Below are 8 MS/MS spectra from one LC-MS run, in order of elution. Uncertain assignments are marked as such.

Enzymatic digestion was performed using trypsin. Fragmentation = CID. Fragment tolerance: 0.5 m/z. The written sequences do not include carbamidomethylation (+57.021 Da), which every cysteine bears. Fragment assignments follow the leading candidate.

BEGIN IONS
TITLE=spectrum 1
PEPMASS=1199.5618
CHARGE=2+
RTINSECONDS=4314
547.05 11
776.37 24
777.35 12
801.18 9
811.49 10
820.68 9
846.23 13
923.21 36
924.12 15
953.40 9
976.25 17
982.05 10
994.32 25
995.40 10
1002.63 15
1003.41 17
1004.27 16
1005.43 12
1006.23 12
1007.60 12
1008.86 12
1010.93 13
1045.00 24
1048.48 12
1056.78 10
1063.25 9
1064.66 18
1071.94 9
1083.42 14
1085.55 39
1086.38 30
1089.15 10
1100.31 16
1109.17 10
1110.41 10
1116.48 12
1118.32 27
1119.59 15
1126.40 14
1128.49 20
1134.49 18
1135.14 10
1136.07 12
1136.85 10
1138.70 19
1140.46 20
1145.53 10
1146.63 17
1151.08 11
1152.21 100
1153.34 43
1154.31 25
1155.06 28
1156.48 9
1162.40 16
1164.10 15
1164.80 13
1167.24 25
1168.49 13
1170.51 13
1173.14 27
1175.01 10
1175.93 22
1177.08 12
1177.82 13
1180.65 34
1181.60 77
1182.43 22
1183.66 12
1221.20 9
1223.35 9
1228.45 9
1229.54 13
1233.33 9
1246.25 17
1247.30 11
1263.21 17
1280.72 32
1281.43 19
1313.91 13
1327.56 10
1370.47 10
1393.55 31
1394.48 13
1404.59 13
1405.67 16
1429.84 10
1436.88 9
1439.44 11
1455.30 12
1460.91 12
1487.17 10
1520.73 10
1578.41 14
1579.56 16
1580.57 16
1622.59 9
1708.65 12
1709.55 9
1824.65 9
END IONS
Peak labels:
- y5, 547.05
- y7 +TQ, 776.37
- y8 +F, 923.21
- y9 +A, 994.32
- y11 +GT, 1152.21
- y12 +Q, 1280.72
- y13 +L, 1393.55
- y14 +W, 1579.56
- y15 +E, 1708.65
- b10, 1118.32
- b11 +Q, 1246.25
- b13 +GT, 1404.59
- b15 +AF, 1622.59
- b8-H2O, 801.18
- b10-H2O, 1100.31
- b11-H2O, 1228.45
- y7 isotope, 777.35
- y8 isotope, 924.12
- y9 isotope, 995.40
- y11 isotope, 1153.34
- b11 isotope, 1247.30
- y13 isotope, 1394.48
- y14 isotope, 1580.57
- y15 isotope, 1709.55
Shortlist:
#1 STDASLDEWLQGTAFTQSQANK [very high]
Modifications: none
Calculated mass: 2397.1084 Da
Bonds covered: 9 of 21
Precursor neutral mass: 2397.109 Da

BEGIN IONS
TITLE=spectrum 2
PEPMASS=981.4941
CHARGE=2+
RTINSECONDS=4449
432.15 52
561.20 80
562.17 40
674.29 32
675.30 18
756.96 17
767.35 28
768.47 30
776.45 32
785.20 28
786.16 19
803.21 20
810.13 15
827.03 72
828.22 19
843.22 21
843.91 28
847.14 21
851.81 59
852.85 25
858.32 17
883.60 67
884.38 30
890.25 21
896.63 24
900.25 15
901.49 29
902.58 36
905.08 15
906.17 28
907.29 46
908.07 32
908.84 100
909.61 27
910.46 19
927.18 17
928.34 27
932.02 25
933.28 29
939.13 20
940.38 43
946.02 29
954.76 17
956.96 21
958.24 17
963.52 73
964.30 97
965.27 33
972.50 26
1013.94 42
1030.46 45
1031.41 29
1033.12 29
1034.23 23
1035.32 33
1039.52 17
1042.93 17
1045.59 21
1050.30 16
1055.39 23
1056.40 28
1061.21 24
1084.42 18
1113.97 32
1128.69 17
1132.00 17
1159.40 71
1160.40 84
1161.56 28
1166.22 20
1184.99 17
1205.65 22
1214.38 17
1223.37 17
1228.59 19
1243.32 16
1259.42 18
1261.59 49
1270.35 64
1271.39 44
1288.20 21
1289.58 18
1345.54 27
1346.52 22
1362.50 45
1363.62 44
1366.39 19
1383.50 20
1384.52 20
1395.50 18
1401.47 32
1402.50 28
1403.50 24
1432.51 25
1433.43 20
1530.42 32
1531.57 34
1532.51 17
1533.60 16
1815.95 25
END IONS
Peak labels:
- y3 +WVK, 432.15
- y4 +E, 561.20
- y5 +L, 674.29
- y7 +NL, 901.49
- y8 +E, 1030.46
- y9 +E, 1159.40
- y11 +SV, 1345.54
- y12 +S, 1432.51
- y13++ +T, 767.35
- y17++, 946.02
- b9, 803.21
- b11 +EE, 1061.21
- b14 +NLL, 1401.47
- b15 +E, 1530.42
- b17 +WV, 1815.95
- b9-H2O, 785.20
- b14-H2O, 1383.50
- parent-H2O++, 972.50
- y4 isotope, 562.17
- y5 isotope, 675.30
- b9-H2O isotope, 786.16
- y8 isotope, 1031.41
- y11 isotope, 1346.52
- b14-H2O isotope, 1384.52
- b14 isotope, 1402.50
- y12 isotope, 1433.43
- b15 isotope, 1531.57
Shortlist:
#1 AAQASTSSVEENLLEWVK [very high]
Modifications: none
Calculated mass: 1960.9742 Da
Bonds covered: 11 of 17
Precursor neutral mass: 1960.974 Da

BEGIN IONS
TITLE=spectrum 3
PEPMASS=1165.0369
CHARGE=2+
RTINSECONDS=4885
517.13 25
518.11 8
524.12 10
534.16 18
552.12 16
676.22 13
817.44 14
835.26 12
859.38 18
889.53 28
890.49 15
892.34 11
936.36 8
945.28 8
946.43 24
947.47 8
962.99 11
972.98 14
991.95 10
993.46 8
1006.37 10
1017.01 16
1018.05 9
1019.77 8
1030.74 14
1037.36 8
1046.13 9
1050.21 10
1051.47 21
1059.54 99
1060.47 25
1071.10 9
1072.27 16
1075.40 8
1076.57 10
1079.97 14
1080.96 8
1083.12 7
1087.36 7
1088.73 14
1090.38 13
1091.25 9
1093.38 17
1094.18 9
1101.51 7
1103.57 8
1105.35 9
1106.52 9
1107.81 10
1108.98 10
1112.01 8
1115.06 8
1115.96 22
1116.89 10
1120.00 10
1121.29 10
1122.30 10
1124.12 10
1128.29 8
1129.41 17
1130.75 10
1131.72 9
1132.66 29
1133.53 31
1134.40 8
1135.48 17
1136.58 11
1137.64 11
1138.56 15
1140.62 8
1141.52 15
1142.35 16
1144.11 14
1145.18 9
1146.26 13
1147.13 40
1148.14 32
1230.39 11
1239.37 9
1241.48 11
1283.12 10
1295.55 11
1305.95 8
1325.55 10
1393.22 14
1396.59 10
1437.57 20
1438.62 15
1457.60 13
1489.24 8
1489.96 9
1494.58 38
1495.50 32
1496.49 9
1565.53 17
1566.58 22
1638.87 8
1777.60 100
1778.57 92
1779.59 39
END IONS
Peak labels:
- y5, 676.22
- y7 +FI, 936.36
- y8 +D, 1051.47
- y10 +ST, 1239.37
- y12 +PT, 1437.57
- y13 +G, 1494.58
- y14 +A, 1565.53
- y16 +PD, 1777.60
- y16++, 889.53
- y17++ +F, 962.99
- y18++ +S, 1006.37
- y19++ +M(ox), 1079.97
- b5, 552.12
- b8 +PDA, 835.26
- b9 +G, 892.34
- b11 +PT, 1090.38
- y9-NH3, 1135.48
- b5-H2O, 534.16
- b11-H2O, 1072.27
- a5, 524.12
- b11 isotope, 1091.25
- y12 isotope, 1438.62
- y13 isotope, 1495.50
- y16 isotope, 1778.57
Shortlist:
#1 GLM(ox)SFPDAGPTSTDFIEDWVK [very high]
Modifications: oxidation on M3
Calculated mass: 2328.0620 Da
Bonds covered: 11 of 20
Precursor neutral mass: 2328.059 Da

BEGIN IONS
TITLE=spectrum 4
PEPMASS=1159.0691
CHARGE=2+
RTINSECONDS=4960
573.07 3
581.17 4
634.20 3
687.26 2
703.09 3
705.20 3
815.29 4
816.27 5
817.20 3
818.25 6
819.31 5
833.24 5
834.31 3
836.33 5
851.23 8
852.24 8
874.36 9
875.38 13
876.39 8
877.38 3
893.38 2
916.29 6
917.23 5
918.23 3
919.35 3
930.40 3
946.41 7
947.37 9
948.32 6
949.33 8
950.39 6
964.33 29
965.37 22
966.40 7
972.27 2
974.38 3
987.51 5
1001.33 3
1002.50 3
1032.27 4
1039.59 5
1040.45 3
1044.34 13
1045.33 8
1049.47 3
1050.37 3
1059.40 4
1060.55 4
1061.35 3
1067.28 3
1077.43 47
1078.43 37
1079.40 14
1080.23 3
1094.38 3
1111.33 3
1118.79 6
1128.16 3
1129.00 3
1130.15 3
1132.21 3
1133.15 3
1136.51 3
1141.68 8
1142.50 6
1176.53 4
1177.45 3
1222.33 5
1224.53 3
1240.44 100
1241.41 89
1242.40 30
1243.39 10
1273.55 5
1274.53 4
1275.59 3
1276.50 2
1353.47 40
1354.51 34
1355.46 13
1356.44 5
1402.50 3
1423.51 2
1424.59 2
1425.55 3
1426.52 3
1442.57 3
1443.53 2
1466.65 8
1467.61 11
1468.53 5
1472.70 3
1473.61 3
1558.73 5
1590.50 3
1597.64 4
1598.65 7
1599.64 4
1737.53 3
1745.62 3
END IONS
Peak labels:
- y5, 581.17
- y7 +SF, 815.29
- y8 +T, 916.29
- y10 +GA, 1044.34
- y12 +PV, 1240.44
- y13 +L, 1353.47
- y14 +I, 1466.65
- y15 +M, 1597.64
- b5, 573.07
- b7 +FM, 851.23
- b8 +I, 964.33
- b9 +L, 1077.43
- b11 +PV, 1273.55
- b7-H2O, 833.24
- b8-H2O, 946.41
- b8-NH3, 947.37
- b9-H2O, 1059.40
- a9, 1049.47
- b8-NH3 isotope, 948.32
- b8 isotope, 965.37
- y10 isotope, 1045.33
- b9 isotope, 1078.43
- y12 isotope, 1241.41
- b11 isotope, 1274.53
- y13 isotope, 1354.51
Shortlist:
#1 LAMQEFMILPVGATSFSEAM(ox)K [very high]
Modifications: oxidation on M20
Calculated mass: 2316.1204 Da
Bonds covered: 9 of 20
Precursor neutral mass: 2316.124 Da

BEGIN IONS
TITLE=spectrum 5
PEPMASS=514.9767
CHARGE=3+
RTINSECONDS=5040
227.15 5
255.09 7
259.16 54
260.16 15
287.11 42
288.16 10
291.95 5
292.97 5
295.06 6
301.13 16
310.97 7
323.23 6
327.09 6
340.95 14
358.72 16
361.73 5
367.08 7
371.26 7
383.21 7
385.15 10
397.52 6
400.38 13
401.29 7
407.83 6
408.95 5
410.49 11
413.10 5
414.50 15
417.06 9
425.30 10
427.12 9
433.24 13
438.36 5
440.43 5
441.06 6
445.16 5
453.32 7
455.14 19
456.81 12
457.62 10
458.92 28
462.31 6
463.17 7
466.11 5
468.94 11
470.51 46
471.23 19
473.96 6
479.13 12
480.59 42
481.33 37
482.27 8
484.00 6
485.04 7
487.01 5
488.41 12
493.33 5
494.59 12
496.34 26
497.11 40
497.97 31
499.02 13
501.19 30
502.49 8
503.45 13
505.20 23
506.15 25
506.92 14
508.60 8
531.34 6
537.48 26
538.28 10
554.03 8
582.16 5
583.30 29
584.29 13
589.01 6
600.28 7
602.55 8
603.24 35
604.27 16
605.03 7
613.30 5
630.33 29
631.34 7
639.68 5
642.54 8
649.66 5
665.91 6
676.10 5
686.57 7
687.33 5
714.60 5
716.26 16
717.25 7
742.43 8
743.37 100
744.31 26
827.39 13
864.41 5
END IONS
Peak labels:
- y2 +IK, 260.16
- y5 +DLD, 603.24
- y6 +L, 716.26
- y6++, 358.72
- y8++ +PF, 480.59
- y9++ +L, 537.48
- b5, 583.30
- b6++ +P, 340.95
- b7 +F, 827.39
- b7++, 414.50
- b8++ +L, 470.51
- b5 isotope, 584.29
- y5 isotope, 604.27
- y6 isotope, 717.25
Shortlist:
#1 DKLILPFLDLDIK [very high]
Modifications: none
Calculated mass: 1541.9069 Da
Bonds covered: 6 of 12
Precursor neutral mass: 1541.908 Da

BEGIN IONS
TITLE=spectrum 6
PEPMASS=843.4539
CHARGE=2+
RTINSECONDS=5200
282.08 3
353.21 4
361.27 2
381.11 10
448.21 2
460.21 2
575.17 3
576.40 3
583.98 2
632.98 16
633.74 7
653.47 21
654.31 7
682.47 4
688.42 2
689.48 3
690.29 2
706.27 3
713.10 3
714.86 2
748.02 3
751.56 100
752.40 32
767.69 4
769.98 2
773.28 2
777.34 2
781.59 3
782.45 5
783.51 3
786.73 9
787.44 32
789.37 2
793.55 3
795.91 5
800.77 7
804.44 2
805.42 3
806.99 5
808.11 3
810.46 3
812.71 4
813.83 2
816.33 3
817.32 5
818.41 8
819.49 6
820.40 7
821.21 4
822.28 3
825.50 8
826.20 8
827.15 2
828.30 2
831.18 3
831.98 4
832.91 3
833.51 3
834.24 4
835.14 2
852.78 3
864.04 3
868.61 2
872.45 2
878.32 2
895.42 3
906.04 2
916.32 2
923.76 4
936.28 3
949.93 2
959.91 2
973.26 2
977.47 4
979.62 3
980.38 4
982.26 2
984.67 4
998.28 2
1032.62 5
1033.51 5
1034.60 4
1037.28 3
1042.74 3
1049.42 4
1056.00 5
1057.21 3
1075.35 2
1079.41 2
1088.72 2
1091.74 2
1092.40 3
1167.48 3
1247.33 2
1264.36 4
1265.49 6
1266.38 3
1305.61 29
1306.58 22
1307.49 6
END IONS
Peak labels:
- y3 +LTK, 361.27
- y11, 1305.61
- y11++, 653.47
- y13++ +PV, 751.56
- y14++ +A, 786.73
- b3 +(ac)-AAP, 282.08
- b4 +V, 381.11
- b7 +PEV, 706.27
- y7-H2O, 833.51
- b8-H2O, 817.32
- b8-NH3, 818.41
- a4, 353.21
- y11 isotope, 1306.58
Shortlist:
#1 (ac)-AAPVPEVEYLDVLTK [very high]
Modifications: acetylation on the N-terminus
Calculated mass: 1684.8924 Da
Bonds covered: 6 of 14
Precursor neutral mass: 1684.893 Da

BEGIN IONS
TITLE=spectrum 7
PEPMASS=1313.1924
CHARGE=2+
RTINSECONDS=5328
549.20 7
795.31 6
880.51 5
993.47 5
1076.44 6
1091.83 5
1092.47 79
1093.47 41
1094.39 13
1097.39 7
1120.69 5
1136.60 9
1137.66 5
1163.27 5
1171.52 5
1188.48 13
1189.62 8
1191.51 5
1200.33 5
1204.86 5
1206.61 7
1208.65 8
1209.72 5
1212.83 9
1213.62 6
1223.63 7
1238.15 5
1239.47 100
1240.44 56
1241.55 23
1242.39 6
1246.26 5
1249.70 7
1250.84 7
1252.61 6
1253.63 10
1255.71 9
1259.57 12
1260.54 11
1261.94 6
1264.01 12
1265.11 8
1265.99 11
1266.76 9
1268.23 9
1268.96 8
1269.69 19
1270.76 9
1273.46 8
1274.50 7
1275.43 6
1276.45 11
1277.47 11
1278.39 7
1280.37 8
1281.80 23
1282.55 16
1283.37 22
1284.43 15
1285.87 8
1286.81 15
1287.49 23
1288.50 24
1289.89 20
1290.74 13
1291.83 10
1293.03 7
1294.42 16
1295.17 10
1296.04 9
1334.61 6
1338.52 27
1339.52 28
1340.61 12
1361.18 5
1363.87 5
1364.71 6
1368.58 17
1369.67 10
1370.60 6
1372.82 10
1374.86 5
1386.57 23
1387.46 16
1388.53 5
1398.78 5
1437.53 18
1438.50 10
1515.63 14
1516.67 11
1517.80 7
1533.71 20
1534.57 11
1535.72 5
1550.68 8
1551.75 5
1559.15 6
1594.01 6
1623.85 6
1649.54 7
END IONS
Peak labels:
- y5, 549.20
- y7 +FV, 795.31
- y10 +PEA, 1092.47
- y11 +F, 1239.47
- y12 +V, 1338.52
- y13 +V, 1437.53
- y14 +L, 1550.68
- b12, 1188.48
- b13 +V, 1287.49
- b14 +V, 1386.57
- b15 +F, 1533.71
- b12-NH3, 1171.52
- b14-H2O, 1368.58
- b15-H2O, 1515.63
- a13, 1259.57
- y10 isotope, 1093.47
- b12 isotope, 1189.62
- y11 isotope, 1240.44
- y12 isotope, 1339.52
- b14-H2O isotope, 1369.67
- b14 isotope, 1387.46
- y13 isotope, 1438.50
- b15 isotope, 1534.57
- y14 isotope, 1551.75
Shortlist:
#1 LIAEAASYGAQLVVFPEAFVGGYPR [high]
Modifications: none
Calculated mass: 2624.3639 Da
Bonds covered: 7 of 24
Precursor neutral mass: 2624.370 Da

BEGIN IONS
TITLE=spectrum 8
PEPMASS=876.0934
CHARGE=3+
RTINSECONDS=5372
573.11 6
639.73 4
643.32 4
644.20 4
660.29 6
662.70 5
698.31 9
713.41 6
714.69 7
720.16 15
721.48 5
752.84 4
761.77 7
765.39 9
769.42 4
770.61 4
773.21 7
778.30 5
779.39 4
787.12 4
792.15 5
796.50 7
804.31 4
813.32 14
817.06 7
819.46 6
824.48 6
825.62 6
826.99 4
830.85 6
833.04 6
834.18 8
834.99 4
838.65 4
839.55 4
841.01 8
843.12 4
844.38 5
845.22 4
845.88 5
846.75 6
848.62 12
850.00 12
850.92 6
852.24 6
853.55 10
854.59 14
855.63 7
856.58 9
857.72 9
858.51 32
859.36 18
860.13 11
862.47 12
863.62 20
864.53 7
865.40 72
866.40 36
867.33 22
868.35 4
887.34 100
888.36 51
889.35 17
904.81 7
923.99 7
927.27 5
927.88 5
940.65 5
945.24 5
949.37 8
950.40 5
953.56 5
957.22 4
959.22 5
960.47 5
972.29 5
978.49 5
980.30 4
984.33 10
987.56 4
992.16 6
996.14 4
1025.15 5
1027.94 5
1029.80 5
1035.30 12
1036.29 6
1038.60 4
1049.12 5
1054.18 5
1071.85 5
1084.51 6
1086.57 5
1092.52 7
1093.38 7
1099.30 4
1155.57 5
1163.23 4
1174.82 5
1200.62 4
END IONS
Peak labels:
- y7, 573.11
- y8 +F, 720.16
- y13, 1035.30
- y21++, 984.33
- b7, 773.21
- b16++, 853.55
- y13 isotope, 1036.29
Shortlist:
#1 DKDAMVLSVLQM(ox)LMGGGGSFSAGGPGK [low]
#2 DKDAMVLSVLQMLM(ox)GGGGSFSAGGPGK [low]
Precursor neutral mass: 2625.258 Da